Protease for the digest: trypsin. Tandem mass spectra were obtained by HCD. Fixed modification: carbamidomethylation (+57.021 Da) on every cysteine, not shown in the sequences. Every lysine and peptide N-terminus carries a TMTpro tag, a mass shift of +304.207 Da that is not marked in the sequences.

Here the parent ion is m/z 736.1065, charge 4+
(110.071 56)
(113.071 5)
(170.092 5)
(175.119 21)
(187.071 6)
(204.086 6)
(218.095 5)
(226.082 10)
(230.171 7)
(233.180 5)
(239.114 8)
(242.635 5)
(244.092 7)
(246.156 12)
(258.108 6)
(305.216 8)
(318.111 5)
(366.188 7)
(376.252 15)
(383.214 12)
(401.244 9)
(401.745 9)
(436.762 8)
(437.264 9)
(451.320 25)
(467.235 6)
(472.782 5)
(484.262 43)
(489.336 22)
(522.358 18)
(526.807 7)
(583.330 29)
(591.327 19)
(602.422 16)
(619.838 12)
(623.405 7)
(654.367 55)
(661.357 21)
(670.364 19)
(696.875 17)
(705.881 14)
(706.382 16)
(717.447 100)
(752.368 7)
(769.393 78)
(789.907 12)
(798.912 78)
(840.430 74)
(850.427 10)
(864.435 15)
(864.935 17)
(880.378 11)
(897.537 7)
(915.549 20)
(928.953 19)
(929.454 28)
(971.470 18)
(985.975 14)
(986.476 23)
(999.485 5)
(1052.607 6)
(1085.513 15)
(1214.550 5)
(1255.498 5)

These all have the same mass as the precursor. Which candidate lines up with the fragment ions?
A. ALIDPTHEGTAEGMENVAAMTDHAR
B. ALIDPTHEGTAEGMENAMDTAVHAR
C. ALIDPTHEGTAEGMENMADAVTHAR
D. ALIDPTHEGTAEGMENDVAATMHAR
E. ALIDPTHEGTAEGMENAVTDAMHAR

Option C.

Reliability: 0.99
Annotated peaks:
| m/z | ion |
|---|---|
| 175.119 | y(1) |
| 246.156 | y(2) |
| 383.214 | y(3) |
| 484.262 | y(4) |
| 242.635 | y(4)^2+ |
| 583.330 | y(5) |
| 654.367 | y(6) |
| 769.393 | y(7) |
| 840.430 | y(8) |
| 971.470 | y(9) |
| 1085.513 | y(10) |
| 1214.550 | y(11) |
| 376.252 | b(1) |
| 489.336 | b(2) |
| 602.422 | b(3) |
| 717.447 | b(4) |
| 915.549 | b(6) |
| 1052.607 | b(7) |
| 526.807 | b(7)^2+ |
| 591.327 | b(8)^2+ |
| 619.838 | b(9)^2+ |
| 670.364 | b(10)^2+ |
| 705.881 | b(11)^2+ |
| 798.912 | b(13)^2+ |
| 864.435 | b(14)^2+ |
| 928.953 | b(15)^2+ |
| 985.975 | b(16)^2+ |
| 366.188 | y(3)-NH3 |
| 467.235 | y(4)-NH3 |
| 752.368 | y(7)-NH3 |
| 897.537 | b(6)-H2O |
| 661.357 | b(10)-H2O^2+ |
| 696.875 | b(11)-H2O^2+ |
| 789.907 | b(13)-H2O^2+ |
| 187.071 | int. EG |
| 226.082 | int. EN-H2O |
| 239.114 | int. TH |
| 244.092 | int. EN |
| 258.108 | int. AEG |
| 318.111 | int. EGM |
| 110.071 | imm. H |
| 305.216 | cleaved tag |
| 706.382 | b(11)^2+ M+1 |
| 864.935 | b(14)^2+ M+1 |
| 929.454 | b(15)^2+ M+1 |
| 986.476 | b(16)^2+ M+1 |